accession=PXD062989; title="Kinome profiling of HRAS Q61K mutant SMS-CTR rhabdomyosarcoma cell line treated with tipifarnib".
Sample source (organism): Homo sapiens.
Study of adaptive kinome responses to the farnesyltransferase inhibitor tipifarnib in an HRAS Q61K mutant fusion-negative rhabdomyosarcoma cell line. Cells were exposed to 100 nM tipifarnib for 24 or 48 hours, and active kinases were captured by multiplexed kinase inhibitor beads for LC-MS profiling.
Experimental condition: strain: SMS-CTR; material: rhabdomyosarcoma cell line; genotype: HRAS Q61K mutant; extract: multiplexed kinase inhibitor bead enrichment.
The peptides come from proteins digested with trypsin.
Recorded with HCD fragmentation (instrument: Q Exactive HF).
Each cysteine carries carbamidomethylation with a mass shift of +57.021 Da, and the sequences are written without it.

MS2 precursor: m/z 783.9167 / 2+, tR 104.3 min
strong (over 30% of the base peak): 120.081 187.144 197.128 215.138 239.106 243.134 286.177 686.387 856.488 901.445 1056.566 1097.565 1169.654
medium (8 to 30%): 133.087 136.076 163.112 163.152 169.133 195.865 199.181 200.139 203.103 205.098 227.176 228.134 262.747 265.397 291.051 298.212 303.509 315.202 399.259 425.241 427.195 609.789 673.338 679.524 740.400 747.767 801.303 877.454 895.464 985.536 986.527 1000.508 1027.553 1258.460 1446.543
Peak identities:
  215.138 a2
  243.134 b2
  1097.565 y10
  120.081 immonium F
  901.445 y8
  203.103 y2
  425.241 int. PVVE
  427.195 y4
  673.338 y6
  1000.508 y9
Peptide call: ELLNPVVEFVSHPS (90%)
Mods: none
Calculated monoisotopic mass: 1565.8090 Da
Mass error: +6.3 ppm
Share of listed intensity explained: 27%
Backbone bonds with an ion: 7 of 13
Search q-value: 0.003
Protein: DNA-dependent protein kinase catalytic subunit (PRKDC, P78527)
Precursor neutral mass: 1565.819 Da
Specificity: one end was not made by the enzyme